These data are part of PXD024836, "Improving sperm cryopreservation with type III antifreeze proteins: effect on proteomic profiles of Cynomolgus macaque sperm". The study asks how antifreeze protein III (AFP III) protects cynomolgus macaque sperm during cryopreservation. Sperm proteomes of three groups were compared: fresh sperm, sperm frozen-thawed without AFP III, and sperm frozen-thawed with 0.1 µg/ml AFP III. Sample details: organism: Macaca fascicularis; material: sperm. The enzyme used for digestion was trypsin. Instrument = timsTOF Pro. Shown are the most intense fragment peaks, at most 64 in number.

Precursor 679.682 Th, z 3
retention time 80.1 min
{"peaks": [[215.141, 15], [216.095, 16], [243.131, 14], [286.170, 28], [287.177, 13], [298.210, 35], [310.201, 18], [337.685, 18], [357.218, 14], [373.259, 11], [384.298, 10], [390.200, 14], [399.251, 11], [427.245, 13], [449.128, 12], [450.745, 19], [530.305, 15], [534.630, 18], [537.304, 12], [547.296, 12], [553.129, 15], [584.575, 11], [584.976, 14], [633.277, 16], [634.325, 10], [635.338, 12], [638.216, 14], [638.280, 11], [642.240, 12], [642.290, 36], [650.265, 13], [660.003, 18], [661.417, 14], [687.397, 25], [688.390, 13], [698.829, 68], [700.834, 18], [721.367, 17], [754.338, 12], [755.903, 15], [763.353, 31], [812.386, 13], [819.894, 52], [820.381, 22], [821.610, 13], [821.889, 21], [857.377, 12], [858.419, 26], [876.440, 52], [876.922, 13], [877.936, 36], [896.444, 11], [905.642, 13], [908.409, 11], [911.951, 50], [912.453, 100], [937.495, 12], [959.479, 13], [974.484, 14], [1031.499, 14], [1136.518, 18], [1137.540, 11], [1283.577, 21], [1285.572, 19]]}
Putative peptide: TLALLELFYDHSSQMLR (confidence 99%)
Modifications: none; Calculated monoisotopic mass: 2036.0401 Da; Share of listed intensity explained: 50%; Cleavages seen: 11 of 16; Measured neutral mass: 2036.024 Da; Order not shown by the fragments: T1-L2, Y9-D10, Q14-R17
Peak labels:
ion	m/z
y4	547.296
y5	634.325
y6	721.367
y7	858.419
y9	1136.518
y10	1283.577
y10++	642.290
y11++	698.829
y12++	763.353
y13++	819.894
y14++	876.440
y15++	911.951
b2	215.141
b3	286.170
b4	399.251
y10-H2O++	633.277
y12-H2O++	754.338
y16-H2O++	959.479
LAL internal	298.210
ELF internal	390.200
y15++ M+1	912.453